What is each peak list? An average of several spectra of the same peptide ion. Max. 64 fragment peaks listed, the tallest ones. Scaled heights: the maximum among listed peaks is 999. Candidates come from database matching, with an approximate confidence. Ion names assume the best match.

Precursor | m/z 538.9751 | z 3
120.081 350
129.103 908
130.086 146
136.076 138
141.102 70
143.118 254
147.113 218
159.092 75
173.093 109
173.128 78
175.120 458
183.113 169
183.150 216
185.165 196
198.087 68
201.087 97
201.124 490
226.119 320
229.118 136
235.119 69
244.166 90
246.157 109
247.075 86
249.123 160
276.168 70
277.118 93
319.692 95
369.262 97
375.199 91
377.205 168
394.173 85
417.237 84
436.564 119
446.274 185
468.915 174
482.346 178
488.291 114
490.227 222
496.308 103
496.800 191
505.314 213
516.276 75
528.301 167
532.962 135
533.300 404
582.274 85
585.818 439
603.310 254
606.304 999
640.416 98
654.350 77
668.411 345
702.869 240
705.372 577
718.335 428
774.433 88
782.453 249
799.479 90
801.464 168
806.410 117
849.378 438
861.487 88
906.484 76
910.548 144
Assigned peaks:
y1+ +R 175.12
y2+ +T 276.17
y4+ +GL 446.27
y5+ +C(+57.02) 606.30
y6+ +V 705.37
y7++ +K 417.24
b3+ +RVL 369.26
b4+ +L 482.35
b6+ +GE 668.41
b7+ +N 782.45
b8+ +K 910.55
b9++ +V 505.31
b2-NH3++ 120.08
b9-H2O++ 496.31
b9-NH3++ 496.80
a6+ 640.42
precursor-NH3+++ 533.30
Proposed peptide: RVLLGENKVC(+57.02)GLTR
Posterior probability: 99%
Calculated monoisotopic mass: 1613.9035 Da
Share of listed intensity explained: 36%
Cleavages seen: 9 of 13
Organism: Escherichia coli
Order not shown by the fragments: R1-L3, G5-E6, G11-L12

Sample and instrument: In terms of species, the sample is from Escherichia coli. The method of fragmentation was HCD.